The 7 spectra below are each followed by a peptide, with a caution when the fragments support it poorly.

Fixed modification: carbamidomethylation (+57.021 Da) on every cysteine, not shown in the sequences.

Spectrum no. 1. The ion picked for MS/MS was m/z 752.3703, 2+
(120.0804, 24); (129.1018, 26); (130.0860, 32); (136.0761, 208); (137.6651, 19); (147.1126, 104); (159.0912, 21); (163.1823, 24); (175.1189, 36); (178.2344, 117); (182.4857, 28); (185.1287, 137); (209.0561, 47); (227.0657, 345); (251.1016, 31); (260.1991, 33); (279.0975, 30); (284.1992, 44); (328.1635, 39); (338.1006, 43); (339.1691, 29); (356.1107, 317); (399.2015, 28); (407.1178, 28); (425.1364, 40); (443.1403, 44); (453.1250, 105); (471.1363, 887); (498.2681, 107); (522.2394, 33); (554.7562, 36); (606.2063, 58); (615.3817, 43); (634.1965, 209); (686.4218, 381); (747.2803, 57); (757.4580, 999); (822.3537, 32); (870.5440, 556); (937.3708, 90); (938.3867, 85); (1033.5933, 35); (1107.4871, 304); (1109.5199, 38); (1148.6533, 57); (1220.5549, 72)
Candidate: EN(-nh3)EDYIAAQQVLK
ID confidence: 75%
Also possible: something else (25%)
Peak assignments: 129.1018 [y1-18] | 130.0860 [y1-17] | 136.0761 [imm. Y] | 147.1126 [y1] | 185.1287 [internal-IA] | 209.0561 [b2-18] | 227.0657 [b2] | 251.1016 [internal-DY-28] | 260.1991 [y2] | 279.0975 [internal-DY] | 328.1635 [internal-AQQ] | 338.1006 [b3-18] | 356.1107 [b3] | 399.2015 [internal-AAQQ] | 443.1403 [a4] | 453.1250 [b4-18] | 471.1363 [b4] | 606.2063 [a5] | 615.3817 [y5] | 634.1965 [b5] | 686.4218 [y6] | 747.2803 [b6] | 757.4580 [y7] | 870.5440 [y8] | 1033.5933 [y9] | 1148.6533 [y10]

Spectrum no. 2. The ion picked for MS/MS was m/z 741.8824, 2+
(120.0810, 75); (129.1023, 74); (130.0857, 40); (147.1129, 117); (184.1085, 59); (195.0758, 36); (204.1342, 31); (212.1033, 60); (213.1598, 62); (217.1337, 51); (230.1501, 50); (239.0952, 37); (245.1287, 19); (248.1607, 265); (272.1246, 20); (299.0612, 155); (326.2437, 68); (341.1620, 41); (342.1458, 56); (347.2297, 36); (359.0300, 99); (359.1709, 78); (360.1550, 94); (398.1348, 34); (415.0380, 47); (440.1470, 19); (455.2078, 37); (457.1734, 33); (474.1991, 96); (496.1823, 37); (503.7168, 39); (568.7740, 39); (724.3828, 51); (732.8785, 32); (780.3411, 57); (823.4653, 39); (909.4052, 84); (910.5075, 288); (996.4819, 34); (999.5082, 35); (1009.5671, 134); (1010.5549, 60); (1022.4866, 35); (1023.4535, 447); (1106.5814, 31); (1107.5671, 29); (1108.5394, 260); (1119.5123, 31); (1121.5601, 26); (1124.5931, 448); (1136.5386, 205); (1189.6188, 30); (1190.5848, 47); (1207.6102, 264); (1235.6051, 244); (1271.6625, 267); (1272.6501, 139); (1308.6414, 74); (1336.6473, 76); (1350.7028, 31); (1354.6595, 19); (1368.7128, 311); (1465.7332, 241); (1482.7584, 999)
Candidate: unassigned

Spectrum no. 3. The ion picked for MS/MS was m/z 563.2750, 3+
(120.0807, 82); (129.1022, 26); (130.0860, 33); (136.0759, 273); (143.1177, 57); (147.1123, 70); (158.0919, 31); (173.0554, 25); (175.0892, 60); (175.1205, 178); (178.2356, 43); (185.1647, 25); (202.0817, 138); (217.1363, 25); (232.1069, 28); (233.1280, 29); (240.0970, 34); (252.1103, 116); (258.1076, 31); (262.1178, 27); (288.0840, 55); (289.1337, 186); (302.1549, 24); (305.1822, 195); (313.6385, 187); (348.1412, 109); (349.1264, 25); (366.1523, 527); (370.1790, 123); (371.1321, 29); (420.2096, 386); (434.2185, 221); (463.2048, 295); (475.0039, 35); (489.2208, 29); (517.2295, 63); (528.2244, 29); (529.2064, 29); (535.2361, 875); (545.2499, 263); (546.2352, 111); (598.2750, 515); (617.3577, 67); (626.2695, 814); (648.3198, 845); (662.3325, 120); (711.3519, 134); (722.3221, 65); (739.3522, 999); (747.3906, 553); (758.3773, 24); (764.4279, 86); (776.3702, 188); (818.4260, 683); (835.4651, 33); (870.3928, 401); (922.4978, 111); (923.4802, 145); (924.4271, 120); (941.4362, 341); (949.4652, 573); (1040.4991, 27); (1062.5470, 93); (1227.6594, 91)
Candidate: HNNPYIMAVLN(deam)DGTK
ID confidence: 99%
Molecular formula: C73H114N20O24S; Explained intensity: 77%; Cleavages seen: 12 of 14
Peak assignments: 129.1022 [y1-18] | 130.0860 [y1-17] | 136.0759 [imm. Y] | 147.1123 [y1] | 173.0554 [internal-DG] | 232.1069 [b4^2] | 252.1103 [b2] | 288.0840 [internal-N(deam)DG] | 302.1549 [internal-MAV] | 305.1822 [y3] | 313.6385 [b5^2] | 348.1412 [b3-18] | 349.1264 [b3-17] | 366.1523 [b3] | 370.1790 [b6^2] | 420.2096 [y4] | 463.2048 [b4] | 517.2295 [y5-18] | 535.2361 [y5] | 598.2750 [a5] | 626.2695 [b5] | 648.3198 [y6] | 722.3221 [b6-17] | 739.3522 [b6] | 747.3906 [y7] | 818.4260 [y8] | 870.3928 [b7] | 941.4362 [b8] | 949.4652 [y9] | 1040.4991 [b9] | 1062.5470 [y10]

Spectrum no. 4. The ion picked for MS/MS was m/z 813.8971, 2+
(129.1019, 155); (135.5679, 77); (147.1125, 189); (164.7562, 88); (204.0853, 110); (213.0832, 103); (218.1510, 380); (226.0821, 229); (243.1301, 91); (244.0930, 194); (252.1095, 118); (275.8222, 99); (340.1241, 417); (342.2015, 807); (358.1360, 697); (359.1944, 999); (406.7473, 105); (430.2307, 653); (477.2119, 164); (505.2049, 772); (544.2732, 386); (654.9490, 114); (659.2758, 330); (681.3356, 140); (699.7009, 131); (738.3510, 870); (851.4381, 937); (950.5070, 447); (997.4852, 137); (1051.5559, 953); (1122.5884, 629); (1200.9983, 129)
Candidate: (fo)-ASGNFATVIGHNPDAK
ID confidence: 90%
Molecular formula: C70H107N21O24; Explained intensity: 74%; Cleavages seen: 12 of 15; Organism: Spodoptera frugiperda
Peak assignments: 129.1019 [y1-18] | 147.1125 [y1] | 218.1510 [y2] | 226.0821 [b3-18] | 244.0930 [b3] | 252.1095 [internal-HN] | 340.1241 [b4-18] | 358.1360 [b4] | 430.2307 [y4] | 477.2119 [a5] | 505.2049 [b5] | 544.2732 [y5] | 659.2758 [b7-18] | 681.3356 [y6] | 738.3510 [y7] | 851.4381 [y8] | 950.5070 [y9] | 1051.5559 [y10] | 1122.5884 [y11]

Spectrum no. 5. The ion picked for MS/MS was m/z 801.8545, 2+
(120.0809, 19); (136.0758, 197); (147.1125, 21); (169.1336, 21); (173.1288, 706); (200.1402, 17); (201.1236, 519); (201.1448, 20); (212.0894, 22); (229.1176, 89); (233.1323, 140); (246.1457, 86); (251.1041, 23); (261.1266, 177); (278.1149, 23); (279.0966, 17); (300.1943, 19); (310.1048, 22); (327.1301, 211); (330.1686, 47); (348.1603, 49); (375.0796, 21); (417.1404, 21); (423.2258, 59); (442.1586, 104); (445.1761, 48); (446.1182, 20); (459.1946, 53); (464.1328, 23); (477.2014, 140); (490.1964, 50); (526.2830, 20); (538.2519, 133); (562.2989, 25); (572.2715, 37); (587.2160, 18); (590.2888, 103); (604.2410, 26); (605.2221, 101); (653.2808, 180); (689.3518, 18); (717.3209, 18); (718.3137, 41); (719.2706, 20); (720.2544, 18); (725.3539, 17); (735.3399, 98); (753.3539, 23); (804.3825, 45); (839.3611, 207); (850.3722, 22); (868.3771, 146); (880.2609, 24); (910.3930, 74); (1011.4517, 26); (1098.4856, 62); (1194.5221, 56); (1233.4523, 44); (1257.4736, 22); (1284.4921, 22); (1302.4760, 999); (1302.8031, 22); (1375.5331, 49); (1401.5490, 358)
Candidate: M(ox)LSELYDPNDYNL
ID confidence: 99%
Molecular formula: C70H103N15O26S; Explained intensity: 33%; Cleavages seen: 8 of 12; Organism: Trichoplusia ni; Cleavage: one end was not made by the enzyme
Peak assignments: 136.0758 [imm. Y] | 229.1176 [y2-17] | 233.1323 [a2] | 246.1457 [y2] | 261.1266 [b2] | 327.1301 [internal-DPN] | 330.1686 [internal-LSE] | 348.1603 [b3] | 442.1586 [internal-DPND] | 459.1946 [b4-18] | 477.2014 [b4] | 490.1964 [internal-YDPN] | 572.2715 [b5-18] | 590.2888 [b5] | 604.2410 [internal-PNDYN] | 689.3518 [b6-64] | 717.3209 [y6-18] | 718.3137 [y6-17] | 725.3539 [a6] | 735.3399 [y6] | 753.3539 [b6] | 804.3825 [b7-64] | 850.3722 [y7] | 868.3771 [b7] | 1194.5221 [b10]

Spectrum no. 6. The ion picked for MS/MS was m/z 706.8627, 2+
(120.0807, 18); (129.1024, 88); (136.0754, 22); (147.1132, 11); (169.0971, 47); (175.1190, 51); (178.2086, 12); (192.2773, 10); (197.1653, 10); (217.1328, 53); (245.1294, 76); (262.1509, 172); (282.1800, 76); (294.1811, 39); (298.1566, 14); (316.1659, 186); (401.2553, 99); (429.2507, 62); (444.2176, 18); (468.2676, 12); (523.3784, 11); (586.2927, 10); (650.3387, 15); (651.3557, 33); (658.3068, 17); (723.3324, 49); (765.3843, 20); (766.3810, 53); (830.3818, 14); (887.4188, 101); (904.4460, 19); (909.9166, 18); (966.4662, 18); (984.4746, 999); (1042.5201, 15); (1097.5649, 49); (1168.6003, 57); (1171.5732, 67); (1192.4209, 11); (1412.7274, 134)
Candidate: FPALPPENIGN(deam)SR
ID confidence: 85%
Also possible: FPALPPEN(deam)IGNSR (10%)
Molecular formula: C63H97N17O20; Explained intensity: 80%; Cleavages seen: 6 of 12; Organism: Trichoplusia ni
Peak assignments, assuming the first: 120.0807 [imm. F] | 169.0971 [internal-PA] | 175.1190 [y1] | 217.1328 [a2] | 245.1294 [b2] | 262.1509 [y2] | 282.1800 [internal-PAL] | 298.1566 [b3-18] | 316.1659 [b3] | 401.2553 [a4] | 429.2507 [b4] | 444.2176 [y8^2] | 887.4188 [y8] | 966.4662 [y9-18] | 984.4746 [y9] | 1097.5649 [y10] | 1168.6003 [y11] | 1412.7274 [precursor]

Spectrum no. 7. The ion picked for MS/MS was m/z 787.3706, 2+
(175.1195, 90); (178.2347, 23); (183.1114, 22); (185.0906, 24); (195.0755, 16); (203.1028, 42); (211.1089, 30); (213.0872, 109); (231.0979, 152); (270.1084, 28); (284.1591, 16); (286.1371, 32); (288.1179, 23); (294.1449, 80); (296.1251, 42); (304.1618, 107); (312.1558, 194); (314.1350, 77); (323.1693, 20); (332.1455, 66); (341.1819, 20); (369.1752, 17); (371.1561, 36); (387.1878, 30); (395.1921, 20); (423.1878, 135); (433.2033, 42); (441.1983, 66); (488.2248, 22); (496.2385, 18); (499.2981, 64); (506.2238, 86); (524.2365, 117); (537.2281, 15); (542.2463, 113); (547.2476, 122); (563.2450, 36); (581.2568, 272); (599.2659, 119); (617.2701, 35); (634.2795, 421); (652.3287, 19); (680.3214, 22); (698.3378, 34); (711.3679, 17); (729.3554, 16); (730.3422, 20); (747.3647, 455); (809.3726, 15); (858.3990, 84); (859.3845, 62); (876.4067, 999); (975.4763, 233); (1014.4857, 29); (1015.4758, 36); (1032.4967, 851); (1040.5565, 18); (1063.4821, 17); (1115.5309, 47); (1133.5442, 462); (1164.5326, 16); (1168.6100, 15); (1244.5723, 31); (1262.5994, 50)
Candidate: EVT(-h2o)ETGVELSNEER
ID confidence: 55%
Also possible: E(-h2o)VTETGVELSNEER (35%)
Peak assignments, assuming the first: 175.1195 [y1] | 183.1114 [internal-VT(-h2o)] | 185.0906 [internal-T(-h2o)E-28] | 195.0755 [internal-T(-h2o)E-18] | 203.1028 [internal-ET-28] | 211.1089 [b2-18] | 213.0872 [internal-T(-h2o)E] | 231.0979 [internal-ET] | 270.1084 [internal-ETG-18] | 284.1591 [a3] | 288.1179 [internal-ETG] | 294.1449 [b3-18] | 296.1251 [internal-T(-h2o)ET-18] | 304.1618 [y2] | 312.1558 [b3] | 314.1350 [internal-T(-h2o)ET] | 371.1561 [internal-T(-h2o)ETG] | 387.1878 [internal-ETGV] | 423.1878 [b4-18] | 433.2033 [y3] | 441.1983 [b4] | 524.2365 [b5-18] | 542.2463 [b5] | 547.2476 [y4] | 581.2568 [b6-18] | 599.2659 [b6] | 634.2795 [y5] | 680.3214 [b7-18] | 698.3378 [b7] | 729.3554 [y6-18] | 730.3422 [y6-17] | 747.3647 [y6] | 809.3726 [b8-18] | 858.3990 [y7-18] | 859.3845 [y7-17] | 876.4067 [y7] | 975.4763 [y8] | 1014.4857 [y9-18] | 1015.4758 [y9-17] | 1032.4967 [y9] | 1115.5309 [y10-18] | 1133.5442 [y10] | 1244.5723 [y11-18]

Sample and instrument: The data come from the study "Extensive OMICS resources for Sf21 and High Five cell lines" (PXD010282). Species in the dataset: Spodoptera frugiperda and Trichoplusia ni. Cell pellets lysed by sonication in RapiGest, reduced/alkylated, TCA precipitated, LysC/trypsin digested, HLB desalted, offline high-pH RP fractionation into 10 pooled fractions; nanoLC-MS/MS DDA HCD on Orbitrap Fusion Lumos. enzyme=trypsin. Peaks come from MaxQuant's processed lists, in which most multiply charged fragments are given as 1+.